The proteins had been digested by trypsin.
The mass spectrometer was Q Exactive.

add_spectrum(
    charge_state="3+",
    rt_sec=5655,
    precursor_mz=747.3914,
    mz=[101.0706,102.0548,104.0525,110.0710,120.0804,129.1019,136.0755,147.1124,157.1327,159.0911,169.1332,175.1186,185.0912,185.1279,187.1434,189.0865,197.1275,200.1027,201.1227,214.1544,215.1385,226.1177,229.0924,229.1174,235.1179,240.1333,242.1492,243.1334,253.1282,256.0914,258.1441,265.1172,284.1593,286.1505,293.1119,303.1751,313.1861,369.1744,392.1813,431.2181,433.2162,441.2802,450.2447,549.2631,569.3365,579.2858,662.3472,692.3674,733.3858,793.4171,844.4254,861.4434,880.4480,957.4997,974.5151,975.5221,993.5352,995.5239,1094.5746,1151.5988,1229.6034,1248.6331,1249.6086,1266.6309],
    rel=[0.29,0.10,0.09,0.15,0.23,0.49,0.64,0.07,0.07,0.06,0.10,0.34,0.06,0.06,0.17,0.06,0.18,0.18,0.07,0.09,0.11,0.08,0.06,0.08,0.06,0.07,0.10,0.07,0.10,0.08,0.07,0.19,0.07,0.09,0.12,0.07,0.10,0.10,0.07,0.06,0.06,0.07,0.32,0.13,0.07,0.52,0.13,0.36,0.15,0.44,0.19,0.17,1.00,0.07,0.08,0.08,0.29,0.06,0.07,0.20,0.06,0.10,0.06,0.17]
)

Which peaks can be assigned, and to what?
y1 +R 175.12, y2 +Q 303.18, y3 +F 450.24, y4 +E 579.29, y5 +I 692.37, y6 +T 793.42, y7 +S 880.45, y8 +L 993.54, y9 +T 1094.57, y10 +G 1151.60, y11 +D 1266.63, b2 +YE 293.11, b4 +KQ 549.26, b5 +L 662.35, b6 +A 733.39, b7 +Q 861.44, b8 +I 974.52, y2-17 286.15, y3-17 433.22, y8-18 975.52, y11-17 1249.61, b7-17 844.43, b8-17 957.50, b11-18 1229.60, a2 265.12, internal-LA-28 157.13, internal-LA 185.13, internal-TL-28 187.14, internal-ST 189.09, internal-TL-18 197.13, internal-AQ 200.10, internal-LS 201.12, internal-QL-28 214.15, internal-TL 215.14, internal-ID 229.12, internal-EK-18 240.13, internal-QL 242.15, internal-IE 243.13, internal-EK 258.14, internal-QLA 313.19, internal-KQLA 441.28, Imm-Q 101.07, Imm-E 102.05, Imm-F 120.08, Imm-Y 136.08

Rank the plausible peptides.
YEKQLAQIDGTLSTIEFQR (99%)